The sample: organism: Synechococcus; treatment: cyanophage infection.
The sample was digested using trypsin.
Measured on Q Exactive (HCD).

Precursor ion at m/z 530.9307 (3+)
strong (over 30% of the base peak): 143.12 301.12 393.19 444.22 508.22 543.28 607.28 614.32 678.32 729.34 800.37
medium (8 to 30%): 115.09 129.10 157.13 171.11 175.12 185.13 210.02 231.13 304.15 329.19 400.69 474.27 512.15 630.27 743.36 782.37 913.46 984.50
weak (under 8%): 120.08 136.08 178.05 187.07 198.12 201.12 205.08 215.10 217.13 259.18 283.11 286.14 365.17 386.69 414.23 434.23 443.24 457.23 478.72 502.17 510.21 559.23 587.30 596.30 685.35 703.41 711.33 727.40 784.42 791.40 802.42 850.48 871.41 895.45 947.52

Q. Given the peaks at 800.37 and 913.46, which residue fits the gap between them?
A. Gap 113.09: leucine or isoleucine (L/I), residue mass 113.08.

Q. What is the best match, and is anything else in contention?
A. GLKDEADALAVDAM(ox)R, probability 0.99

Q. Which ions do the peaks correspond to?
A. 143.12 a2; 157.13 internal AL-CO; 171.11 b2; 175.12 y1; 185.13 internal AL; 187.07 internal AD; 215.10 internal VD; 286.14 internal AVD; 304.15 y5^2; 329.19 y3-CH4SO; 365.17 b7^2; 393.19 y3; 400.69 b8^2; 414.23 b4; 444.22 y4-CH4SO; 457.23 b9^2; 508.22 y4; 543.28 y5-CH4SO; 596.30 b6-H2O; 607.28 y5; 614.32 y6-CH4SO; 678.32 y6; 711.33 b7-H2O; 727.40 y7-CH4SO; 729.34 b7; 782.37 b8-H2O; 791.40 y7; 800.37 b8; 895.45 b9-H2O; 913.46 b9; 984.50 b10

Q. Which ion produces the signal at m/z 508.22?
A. mz=508.22; ion=y4; description=the last 4 residues (DAMR), charge 1+